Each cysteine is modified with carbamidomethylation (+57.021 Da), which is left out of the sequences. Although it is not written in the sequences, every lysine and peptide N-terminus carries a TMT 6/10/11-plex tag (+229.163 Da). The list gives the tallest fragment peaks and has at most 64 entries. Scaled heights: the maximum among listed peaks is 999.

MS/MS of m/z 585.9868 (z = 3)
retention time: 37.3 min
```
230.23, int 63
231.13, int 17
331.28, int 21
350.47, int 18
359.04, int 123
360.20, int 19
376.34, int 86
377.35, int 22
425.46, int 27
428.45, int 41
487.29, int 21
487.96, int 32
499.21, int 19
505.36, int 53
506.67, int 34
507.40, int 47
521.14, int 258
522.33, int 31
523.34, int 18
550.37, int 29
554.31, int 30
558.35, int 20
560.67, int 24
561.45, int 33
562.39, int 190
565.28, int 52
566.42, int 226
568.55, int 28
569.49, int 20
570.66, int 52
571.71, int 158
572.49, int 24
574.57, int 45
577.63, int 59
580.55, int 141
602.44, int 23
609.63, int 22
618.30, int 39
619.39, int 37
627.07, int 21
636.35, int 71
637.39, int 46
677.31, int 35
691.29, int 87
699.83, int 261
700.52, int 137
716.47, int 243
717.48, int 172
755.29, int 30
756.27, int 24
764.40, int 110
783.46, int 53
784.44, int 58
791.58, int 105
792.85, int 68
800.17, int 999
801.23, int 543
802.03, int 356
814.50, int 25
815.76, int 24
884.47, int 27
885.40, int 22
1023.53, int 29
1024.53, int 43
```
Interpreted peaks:
mz,ion
376.34,y1
505.36,y2
716.47,y4
359.04,y4++
699.83,y9++
636.35,b3
783.46,b4
884.47,b5
521.14,b6++
691.29,b9++
1023.53,b6-NH3
331.28,a1
377.35,y1 iso1
Plausible peptides:
- EYNFTRPNEK | 99%
Elemental formula: C73[13C]8H124N18[15N]2O23; Error: +1.6 ppm; Backbone bonds with an ion: 7 of 9; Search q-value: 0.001; Protein: BTB/POZ domain-containing protein KCTD20 (KCTD20, Q7Z5Y7); Location: 152-161; Protein's organism: Homo sapiens; Residues the ladder does not order: Y2-N3, P7-N8

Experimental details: This sample is of Homo sapiens origin. Recorded for this sample: run type: fraction series; strain: Jurkat; material: cells; health: T-cell acute lymphoblastic leukemia cell line; time: 4 hours; tmt channels: vehicle (DMSO) x3, ALV1 1 µM, ALV2 1 µM; fraction: 8. Enzymatic digestion was performed using trypsin. MS instrument: Orbitrap Fusion Lumos | fragmentation: CID. Low-resolution MS/MS; allow 0.5 m/z on fragment masses.